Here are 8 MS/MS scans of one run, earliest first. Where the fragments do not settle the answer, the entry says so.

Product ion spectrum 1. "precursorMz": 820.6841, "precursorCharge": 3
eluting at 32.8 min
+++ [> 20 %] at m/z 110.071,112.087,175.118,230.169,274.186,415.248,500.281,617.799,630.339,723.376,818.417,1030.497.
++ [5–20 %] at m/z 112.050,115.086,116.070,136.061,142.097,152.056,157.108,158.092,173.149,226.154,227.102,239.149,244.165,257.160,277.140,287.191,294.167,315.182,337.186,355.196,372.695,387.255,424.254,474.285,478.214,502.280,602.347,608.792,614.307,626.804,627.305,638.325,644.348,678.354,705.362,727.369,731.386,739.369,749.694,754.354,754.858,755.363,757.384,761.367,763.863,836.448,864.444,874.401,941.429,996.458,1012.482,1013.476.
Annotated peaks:
ion	m/z
y1 +R	175.118
y2 +V	274.186
y4 +PE	500.281
b1 +[+229.1629]-G	287.191
b2 +Q	415.248
b3 +S	502.280
b4 +Q	630.339
b5 +T	731.386
b6 +S	818.417
b8 +PD	1030.497
y1-H2O	157.108
y1-NH3	158.092
y2-NH3	257.160
y7-H3PO4	757.384
b8-H2O	1012.482
b8-NH3	1013.476
b12-H3PO4^2	754.354
a2	387.255
a3	474.285
a4	602.347
internal-PE	227.102
internal-HR	294.167
imm. H	110.071
imm. R-NH3	112.087
tag ion	230.169
Top hit: [+229.1629]-GQSQTSPDHRS[+79.9663]DTSS[+79.9663]PEVR (confidence 80%) / [+229.1629]-GQSQTSPDHRS[+79.9663]DTS[+79.9663]SPEVR (confidence 10%) / [+229.1629]-GQSQTSPDHRS[+79.9663]DT[+79.9663]SSPEVR (confidence 5%)
The site of the modification is ambiguous.
Protein match: Serine/arginine repetitive matrix protein 2 (SRRM2, Q9UQ35); Protein positions: 1059-1077

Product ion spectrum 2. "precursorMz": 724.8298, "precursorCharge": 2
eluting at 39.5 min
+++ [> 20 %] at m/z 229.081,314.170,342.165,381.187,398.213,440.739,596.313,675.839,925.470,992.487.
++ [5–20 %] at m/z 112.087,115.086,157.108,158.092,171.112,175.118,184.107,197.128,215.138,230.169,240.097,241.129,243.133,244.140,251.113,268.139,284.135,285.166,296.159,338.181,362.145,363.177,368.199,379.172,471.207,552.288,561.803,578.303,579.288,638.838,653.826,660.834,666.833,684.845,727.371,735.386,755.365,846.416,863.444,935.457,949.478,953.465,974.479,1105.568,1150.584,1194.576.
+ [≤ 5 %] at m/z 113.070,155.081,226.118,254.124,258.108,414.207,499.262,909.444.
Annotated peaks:
ion	m/z
y1 +R	175.118
b2 +[+42.0106]-GE	229.081
b3 +I	342.165
b4 +E	471.207
b6 +QR	755.365
b8 +PT	953.465
y1-H2O	157.108
y1-NH3	158.092
y2-H3PO4	244.140
y4-H3PO4	398.213
y5-H3PO4	499.262
y6-H3PO4	596.313
y8-H3PO4^2	440.739
y10-H3PO4^2	561.803
b8-H2O	935.457
a3	314.170
a6	727.371
a8	925.470
p-H3PO4^2	675.839
internal-PG	155.081
internal-EI-CO	215.138
internal-EQ-H2O	240.097
internal-EI	243.133
internal-EQ	258.108
internal-QR	285.166
internal-PTP	296.159
internal-EQR	414.207
imm. R-NH3	112.087
Top hit: [+42.0106]-GEIEQRPTPGS[+79.9663]R (confidence 99%)
Chemical formula: C56H94N19O24P; Mass error: -0.4 ppm; Intensity explained: 60%; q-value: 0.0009; Protein match: FERM, ARHGEF and pleckstrin domain-containing protein 1 (FARP1, Q9Y4F1); Protein positions: 2-13; Order taken from the database: G1-E2, Q5-R6, P7-T8, P9-S11

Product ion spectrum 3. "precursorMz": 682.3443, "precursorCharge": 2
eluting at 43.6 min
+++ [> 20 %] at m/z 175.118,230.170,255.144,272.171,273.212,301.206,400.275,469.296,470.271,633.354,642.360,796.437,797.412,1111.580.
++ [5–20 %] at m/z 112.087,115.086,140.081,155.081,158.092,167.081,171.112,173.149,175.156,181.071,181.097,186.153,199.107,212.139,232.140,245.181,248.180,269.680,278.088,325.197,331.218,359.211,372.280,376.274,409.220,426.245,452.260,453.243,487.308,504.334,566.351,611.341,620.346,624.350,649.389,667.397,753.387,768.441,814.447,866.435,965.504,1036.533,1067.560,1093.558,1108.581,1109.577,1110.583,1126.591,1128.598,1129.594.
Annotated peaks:
ion	m/z
y1 +R	175.118
y2 +P	272.171
y4 +PT	470.271
y7 +PTE	797.412
b1 +[+229.1629]-A	301.206
b2 +V	400.275
y1-NH3	158.092
y2-NH3	255.144
y4-H2O	452.260
y4-NH3	453.243
y8-H3PO4	866.435
y9-H3PO4	965.504
b3-H3PO4	469.296
b4-H3PO4	566.351
b5-H3PO4	667.397
b6-H3PO4	796.437
a1	273.212
a2	372.280
p-H3PO4^2	633.354
internal-PT-CO	171.112
internal-PT-H2O	181.097
internal-PT	199.107
imm. R-NH3	112.087
tag ion	230.170
Top hit: [+229.1629]-AVS[+79.9663]PTEPTPR (confidence 98%)
Chemical formula: C53[13C]4H96N14[15N]O21P; Mass error: -0.5 ppm; Intensity explained: 60%; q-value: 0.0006; Protein match: GATOR2 complex protein WDR59 (WDR59, Q6PJI9); Protein positions: 562-571; Order taken from the database: P4-E6, P7-T8

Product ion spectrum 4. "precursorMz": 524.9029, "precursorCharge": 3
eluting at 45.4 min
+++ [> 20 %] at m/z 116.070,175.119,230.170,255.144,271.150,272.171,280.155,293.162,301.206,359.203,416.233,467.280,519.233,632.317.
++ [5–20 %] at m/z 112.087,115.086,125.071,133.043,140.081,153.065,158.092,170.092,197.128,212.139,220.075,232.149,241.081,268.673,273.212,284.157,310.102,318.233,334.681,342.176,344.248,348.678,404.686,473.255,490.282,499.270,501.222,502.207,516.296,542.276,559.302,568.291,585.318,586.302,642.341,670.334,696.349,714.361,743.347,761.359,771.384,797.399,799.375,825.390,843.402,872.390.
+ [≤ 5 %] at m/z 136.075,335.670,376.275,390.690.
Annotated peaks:
ion	m/z
y1 +R	175.119
y2 +P	272.171
y3 +S	359.203
y4 +C[+57.0215]	519.233
y5 +I	632.317
y6 +E	761.359
b1 +[+229.1629]-A	301.206
b2 +D	416.233
y1-NH3	158.092
y2-NH3	255.144
y3-NH3	342.176
y4-H2O	501.222
y4-NH3	502.207
y6-H2O	743.347
y7-NH3	872.390
b3-H3PO4	499.270
b4-H3PO4	586.302
b5-H3PO4	714.361
b6-H3PO4	843.402
a1	273.212
imm. R-NH3	112.087
imm. C(cam)	133.043
tag ion	230.170
Top hit: [+229.1629]-ADT[+79.9663]SQEIC[+57.0215]SPR (confidence 65%) / [+229.1629]-ADTS[+79.9663]QEIC[+57.0215]SPR (confidence 30%)
The site of the modification is ambiguous.
Protein match: Nuclear pore complex protein Nup98-Nup96 (NUP98, P52948); Protein positions: 1020-1030

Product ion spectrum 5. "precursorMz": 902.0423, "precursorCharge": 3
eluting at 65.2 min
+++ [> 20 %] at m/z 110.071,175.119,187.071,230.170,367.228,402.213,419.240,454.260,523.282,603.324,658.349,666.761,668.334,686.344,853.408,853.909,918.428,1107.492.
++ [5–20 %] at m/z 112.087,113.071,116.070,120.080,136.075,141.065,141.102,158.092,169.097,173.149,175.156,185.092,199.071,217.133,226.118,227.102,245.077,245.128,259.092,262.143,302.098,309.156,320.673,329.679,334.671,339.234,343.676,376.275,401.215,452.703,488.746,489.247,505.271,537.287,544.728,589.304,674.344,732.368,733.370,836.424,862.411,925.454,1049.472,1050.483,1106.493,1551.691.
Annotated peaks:
ion	m/z
y1 +R	175.119
y3 +PF	419.240
y5 +PS	603.324
y6 +E	732.368
y8 +GE	918.428
y9 +M	1049.472
y10 +G	1106.493
b1 +[+229.1629]-H	367.228
b2 +S	454.260
y1-NH3	158.092
y3-NH3	402.213
y4-NH3	489.247
y4-NH3^2	245.128
b3-H3PO4	523.282
b3-H3PO4^2	262.143
b4-H3PO4	686.344
b4-H3PO4^2	343.676
a1	339.234
internal-PA-CO	141.102
internal-PA	169.097
internal-PS	185.092
internal-EG	187.071
internal-PAG	226.118
internal-EP	227.102
internal-ED	245.077
internal-EE	259.092
internal-DEG	302.098
imm. H	110.071
imm. R-NH3	112.087
imm. F	120.080
imm. Y	136.075
tag ion	230.170
y9 13C	1050.483
Top hit: [+229.1629]-HSS[+79.9663]YPAGTEDDEGMGEEPSPFR (confidence 95%)
Chemical formula: C108[13C]4H164N28[15N]O45PS; Mass error: +1.9 ppm; Intensity explained: 62%; Protein match: Bcl2-associated agonist of cell death (BAD, Q92934); Protein positions: 73-94; Order taken from the database: S3-E12, G15-E16, P18-S19, P20-F21

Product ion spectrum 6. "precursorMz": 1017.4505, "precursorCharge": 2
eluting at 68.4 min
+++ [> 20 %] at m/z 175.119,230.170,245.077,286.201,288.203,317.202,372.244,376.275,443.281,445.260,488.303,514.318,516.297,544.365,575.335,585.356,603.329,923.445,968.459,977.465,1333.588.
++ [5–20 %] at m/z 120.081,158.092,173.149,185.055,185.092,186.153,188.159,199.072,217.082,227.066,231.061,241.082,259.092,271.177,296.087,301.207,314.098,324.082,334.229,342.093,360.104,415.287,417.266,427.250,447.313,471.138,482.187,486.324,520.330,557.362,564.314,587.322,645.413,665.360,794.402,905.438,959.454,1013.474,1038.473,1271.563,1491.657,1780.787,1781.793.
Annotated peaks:
ion	m/z
y1 +R	175.119
y2 +L	288.203
y4 +FE	564.314
y5 +T	665.360
y6 +E	794.402
y7 +E	923.445
y8 +D	1038.473
b1 +[+229.1629]-S	317.202
b2 +Q	445.260
b3 +A	516.297
b4 +S	603.329
y1-NH3	158.092
y2-NH3	271.177
y7-H2O	905.438
y11-H3PO4	1333.588
y13-H3PO4	1491.657
b2-H2O	427.250
b8-H3PO4	1013.474
b10-H3PO4	1271.563
a2	417.266
a3	488.303
a4	575.335
p-H3PO4^2	968.459
imm. F	120.081
tag ion	230.170
Top hit: [+229.1629]-SQASPS[+79.9663]EDEETFELR (confidence 99%)
Chemical formula: C79[13C]4H130N20[15N]O36P; Mass error: +1.7 ppm; Intensity explained: 49%; Protein match: BTB/POZ domain-containing adapter for CUL3-mediated RhoA degradation protein 2 (TNFAIP1, Q13829); Protein positions: 275-289; Order taken from the database: P5-E7, F12-E13

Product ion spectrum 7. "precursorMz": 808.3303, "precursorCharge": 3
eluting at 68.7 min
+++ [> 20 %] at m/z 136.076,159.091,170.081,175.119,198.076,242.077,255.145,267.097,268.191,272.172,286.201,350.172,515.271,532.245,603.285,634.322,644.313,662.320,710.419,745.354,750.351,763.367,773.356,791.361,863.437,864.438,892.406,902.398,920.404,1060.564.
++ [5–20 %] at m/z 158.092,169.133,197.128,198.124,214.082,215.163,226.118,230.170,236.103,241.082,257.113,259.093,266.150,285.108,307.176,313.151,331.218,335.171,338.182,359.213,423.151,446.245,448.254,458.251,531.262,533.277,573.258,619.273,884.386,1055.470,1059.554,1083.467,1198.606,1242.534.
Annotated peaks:
ion	m/z
y1 +R	175.119
y2 +P	272.172
y3 +W	458.251
y4 +G	515.271
y5 +E	644.313
y6 +E	773.356
y7 +E	902.398
b1 +[+229.1629]-E	359.213
b2 +S	446.245
b3 +S	533.277
b4 +E	662.320
b5 +E	791.361
b6 +E	920.404
b7 +Y	1083.467
y1-NH3	158.092
y2-NH3	255.145
y7-H2O	884.386
y11-H3PO4	1242.534
a1	331.218
a4	634.322
a5	763.367
a6	892.406
a7	1055.470
internal-EE-H2O	241.082
internal-EE	259.093
imm. Y	136.076
imm. W	159.091
tag ion	230.170
Top hit: [+229.1629]-ESSEEEYDS[+79.9663]GVEEEGWPR (confidence 98%)
Chemical formula: C96[13C]4H145N23[15N]O44P; Mass error: +0.1 ppm; Intensity explained: 56%; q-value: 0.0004; Protein match: ATP-dependent clpX-like chaperone, mitochondrial (CLPX, O76031); Protein positions: 609-626; Order taken from the database: D8-V11

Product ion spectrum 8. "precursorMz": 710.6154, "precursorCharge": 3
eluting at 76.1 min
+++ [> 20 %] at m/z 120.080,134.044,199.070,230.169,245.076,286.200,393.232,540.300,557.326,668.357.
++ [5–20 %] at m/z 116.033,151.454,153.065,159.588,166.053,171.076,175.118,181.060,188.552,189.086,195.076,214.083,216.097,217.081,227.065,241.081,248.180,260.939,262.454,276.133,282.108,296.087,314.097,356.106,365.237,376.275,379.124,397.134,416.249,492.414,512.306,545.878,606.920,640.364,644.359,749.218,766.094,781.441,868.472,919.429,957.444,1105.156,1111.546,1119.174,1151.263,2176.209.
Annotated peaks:
ion	m/z
y1 +D	134.044
b1 +[+229.1629]-Y	393.232
b2 +F	540.300
b3 +Q	668.357
b4 +I	781.441
b5 +S	868.472
y1-H2O	116.033
y2-H2O	245.076
a1	365.237
a2	512.306
a3	640.364
internal-ES-CO	189.086
internal-ES-H2O	199.070
internal-SQ	216.097
internal-ES	217.081
internal-FQ	276.133
imm. F	120.080
tag ion	230.169
Top hit: [+229.1629]-YFQISQDEDES[+79.9663]ESED (confidence 60%) / [+229.1629]-YFQISQDEDESES[+79.9663]ED (confidence 35%)
The site of the modification is ambiguous.
Protein match: Ribosomal protein eL22-like (RPL22L1, Q6P5R6); Protein positions: 108-122

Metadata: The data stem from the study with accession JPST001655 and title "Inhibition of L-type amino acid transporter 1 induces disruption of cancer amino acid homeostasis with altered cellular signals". The sample was prepared from Homo sapiens. The sample: material: biliary tract cancer cells; strain: KKU-100; time: 15 min; extract: Fe(III)-IMAC phosphopeptide enrichment. The protease used was trypsin. Recorded on Q Exactive.